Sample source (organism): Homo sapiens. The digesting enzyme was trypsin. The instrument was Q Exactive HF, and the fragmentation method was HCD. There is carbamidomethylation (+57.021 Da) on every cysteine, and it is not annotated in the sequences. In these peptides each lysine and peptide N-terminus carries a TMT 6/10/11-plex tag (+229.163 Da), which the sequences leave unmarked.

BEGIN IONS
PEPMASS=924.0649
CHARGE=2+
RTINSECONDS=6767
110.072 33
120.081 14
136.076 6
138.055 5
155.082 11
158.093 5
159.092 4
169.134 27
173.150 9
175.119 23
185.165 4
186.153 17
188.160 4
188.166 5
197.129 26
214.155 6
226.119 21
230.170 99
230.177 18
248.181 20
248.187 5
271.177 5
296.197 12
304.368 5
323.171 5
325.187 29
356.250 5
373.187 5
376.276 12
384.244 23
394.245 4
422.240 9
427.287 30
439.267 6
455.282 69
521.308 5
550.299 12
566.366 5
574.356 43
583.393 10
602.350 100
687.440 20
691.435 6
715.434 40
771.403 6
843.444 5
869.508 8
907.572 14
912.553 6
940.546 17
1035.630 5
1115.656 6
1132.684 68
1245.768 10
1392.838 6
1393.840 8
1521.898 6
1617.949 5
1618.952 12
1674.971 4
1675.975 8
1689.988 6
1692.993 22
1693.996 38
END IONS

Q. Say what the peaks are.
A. 175.119 -> y1+ +R | 583.393 -> y5+ | 907.572 -> y8+ +PVQ | 1035.630 -> y10+ +GA | 1132.684 -> y11+ +P | 1245.768 -> y12+ +I | 1392.838 -> y13+ +F | 384.244 -> b2+ +PG | 455.282 -> b3+ +A | 602.350 -> b4+ +F | 715.434 -> b5+ +I | 869.508 -> b7+ +PG | 940.546 -> b8+ +A | 158.093 -> y1-NH3+ | 271.177 -> y2-NH3+ | 566.366 -> y5-NH3+ | 1115.656 -> y11-NH3+ | 356.250 -> a2+ | 427.287 -> a3+ | 574.356 -> a4+ | 687.440 -> a5+ | 912.553 -> a8+ | 155.082 -> int(PG) | 169.134 -> int(PV-CO) | 197.129 -> int(PV) | 226.119 -> int(QP) | 296.197 -> int(PVV) | 323.171 -> int(PGAP) | 325.187 -> int(PVQ) | 422.240 -> int(PVQP) | 521.308 -> int(PVQPV) | 550.299 -> int(PGAPVQ) | 120.081 -> immonium F | 230.170 -> cleaved tag | 1393.840 -> y13+ isotope

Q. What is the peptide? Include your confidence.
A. PGAFIPGAPVQPVVLR
ID confidence: confident